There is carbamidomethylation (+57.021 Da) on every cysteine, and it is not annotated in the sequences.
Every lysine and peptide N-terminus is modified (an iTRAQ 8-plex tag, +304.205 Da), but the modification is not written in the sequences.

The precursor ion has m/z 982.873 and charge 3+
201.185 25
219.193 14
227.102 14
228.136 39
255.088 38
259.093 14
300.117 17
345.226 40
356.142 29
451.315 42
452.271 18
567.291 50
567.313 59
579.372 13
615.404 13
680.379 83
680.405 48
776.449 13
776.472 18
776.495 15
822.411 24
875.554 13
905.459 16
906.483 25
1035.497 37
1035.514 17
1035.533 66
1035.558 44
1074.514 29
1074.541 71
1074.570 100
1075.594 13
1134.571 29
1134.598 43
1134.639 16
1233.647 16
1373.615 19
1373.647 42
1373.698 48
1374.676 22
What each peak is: {"345.226": "y3 +VAR", "1074.570": "y9", "1373.647": "y12 +PSD", "567.313": "b2 +FD", "680.379": "b3 +L", "906.483": "b5 +PE", "1035.533": "b6 +E", "1134.598": "b7 +V", "1233.647": "b8 +V", "300.117": "internal PSD"}
Hits:
  FDLPEEVVQVLPSDPFEQLDVAR (prob. 90%)
Elemental formula: C127[13C]7H208N31[15N]O42; Calculated mass: 2945.5329 Da; Precursor neutral mass: 2945.597 Da; Residues whose order the peaks leave open: F1-D2, P4-E5, Q9-L11, P12-D14, P15-D20, V21-R23

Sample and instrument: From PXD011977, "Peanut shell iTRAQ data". Sample organism: Arachis hypogaea. Experimental condition: run type: fraction series; material: shell; extract: high-pH reversed-phase peptide fraction; itraq channels: mixed treatment conditions. The digesting enzyme was trypsin. Instrument used: TripleTOF 5600.